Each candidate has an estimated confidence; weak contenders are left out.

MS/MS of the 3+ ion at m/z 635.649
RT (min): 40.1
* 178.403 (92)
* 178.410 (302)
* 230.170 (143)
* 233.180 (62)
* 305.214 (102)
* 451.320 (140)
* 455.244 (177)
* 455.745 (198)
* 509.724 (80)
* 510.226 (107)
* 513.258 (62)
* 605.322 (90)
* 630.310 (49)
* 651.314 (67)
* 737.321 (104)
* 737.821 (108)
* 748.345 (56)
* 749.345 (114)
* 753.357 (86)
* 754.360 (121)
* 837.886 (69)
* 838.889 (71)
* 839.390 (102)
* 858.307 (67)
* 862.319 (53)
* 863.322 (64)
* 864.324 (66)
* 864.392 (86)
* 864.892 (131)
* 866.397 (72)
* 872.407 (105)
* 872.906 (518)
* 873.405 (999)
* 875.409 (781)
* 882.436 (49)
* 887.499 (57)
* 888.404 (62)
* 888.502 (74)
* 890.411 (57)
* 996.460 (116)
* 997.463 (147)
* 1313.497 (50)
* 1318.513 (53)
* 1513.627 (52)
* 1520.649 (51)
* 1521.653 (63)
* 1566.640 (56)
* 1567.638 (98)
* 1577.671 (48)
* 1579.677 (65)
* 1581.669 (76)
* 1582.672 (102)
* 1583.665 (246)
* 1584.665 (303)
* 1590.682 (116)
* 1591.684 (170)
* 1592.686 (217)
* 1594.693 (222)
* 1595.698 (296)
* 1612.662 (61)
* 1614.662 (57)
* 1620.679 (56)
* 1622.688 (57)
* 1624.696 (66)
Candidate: [+304.2071]-GNEFEDYC[+57.0215]LK[+304.2071] with a sodium ion in place of a proton (+21.982 Da); the site is not settled [40%]
Marked peaks: 305.214 intact tag, 451.320 y1, 605.322 b3, 864.392 b5-NH3, 887.499 y4

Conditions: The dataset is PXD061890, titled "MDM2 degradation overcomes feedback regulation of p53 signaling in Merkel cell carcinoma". The sample was prepared from Homo sapiens. The digest was prepared with trypsin. Tandem mass spectra were obtained on Orbitrap Fusion Lumos by means of HCD fragmentation.